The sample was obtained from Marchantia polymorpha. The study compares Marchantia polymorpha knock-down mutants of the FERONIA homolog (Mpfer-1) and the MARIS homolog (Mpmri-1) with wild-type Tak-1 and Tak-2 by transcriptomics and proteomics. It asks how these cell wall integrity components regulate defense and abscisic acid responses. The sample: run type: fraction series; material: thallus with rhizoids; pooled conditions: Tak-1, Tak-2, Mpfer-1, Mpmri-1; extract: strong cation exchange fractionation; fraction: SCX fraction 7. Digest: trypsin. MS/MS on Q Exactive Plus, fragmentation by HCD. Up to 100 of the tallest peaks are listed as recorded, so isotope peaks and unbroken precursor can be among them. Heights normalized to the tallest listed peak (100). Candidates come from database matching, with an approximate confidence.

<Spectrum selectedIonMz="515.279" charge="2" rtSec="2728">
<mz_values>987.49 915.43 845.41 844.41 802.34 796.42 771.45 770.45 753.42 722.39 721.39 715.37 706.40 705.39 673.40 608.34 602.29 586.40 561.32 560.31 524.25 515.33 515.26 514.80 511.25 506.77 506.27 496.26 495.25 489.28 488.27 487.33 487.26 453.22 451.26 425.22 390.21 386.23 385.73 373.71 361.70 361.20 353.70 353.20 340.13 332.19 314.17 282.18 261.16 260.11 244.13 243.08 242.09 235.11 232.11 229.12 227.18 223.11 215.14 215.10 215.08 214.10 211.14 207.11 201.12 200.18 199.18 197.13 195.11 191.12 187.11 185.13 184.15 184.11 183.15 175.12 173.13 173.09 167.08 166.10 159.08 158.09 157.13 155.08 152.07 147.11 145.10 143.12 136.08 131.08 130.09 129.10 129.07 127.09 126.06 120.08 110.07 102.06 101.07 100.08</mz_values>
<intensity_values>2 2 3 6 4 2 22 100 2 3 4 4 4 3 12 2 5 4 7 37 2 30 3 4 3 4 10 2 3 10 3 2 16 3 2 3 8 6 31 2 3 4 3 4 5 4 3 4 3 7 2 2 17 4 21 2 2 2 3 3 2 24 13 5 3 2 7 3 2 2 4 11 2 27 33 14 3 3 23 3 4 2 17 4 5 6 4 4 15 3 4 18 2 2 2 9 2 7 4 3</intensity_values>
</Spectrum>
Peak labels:
mz,ion
770.45,y7
560.31,y5
183.15,int PI-CO
385.73,y7²⁺
771.45,y7 M+1
232.11,a2
242.09,b2-H2O
157.13,int IA-CO
175.12,y1
211.14,int PI
673.40,y6
185.13,int IA
489.28,y4
506.27,precursor-H2O²⁺
390.21,y3
260.11,b2
561.32,y5 M+1
386.23,y7²⁺ M+1
340.13,b3-NH3
101.07,a1
506.77,precursor-H2O²⁺ M+1
282.18,int PIA
453.22,b4-NH3
184.15,int PI-CO M+1
243.08,b2-NH3
753.42,y7-NH3
524.25,b5-NH3
158.09,y1-NH3
Best hit: QMPIAVNTR
Estimated probability: 0.99
Formula: C43H76N14O13S
Cleavages seen: 6 of 8
From protein: (S)-coclaurine N-methyltransferase (AXG93_4461s1590, A0A176WPY3)
Protein positions: 66-74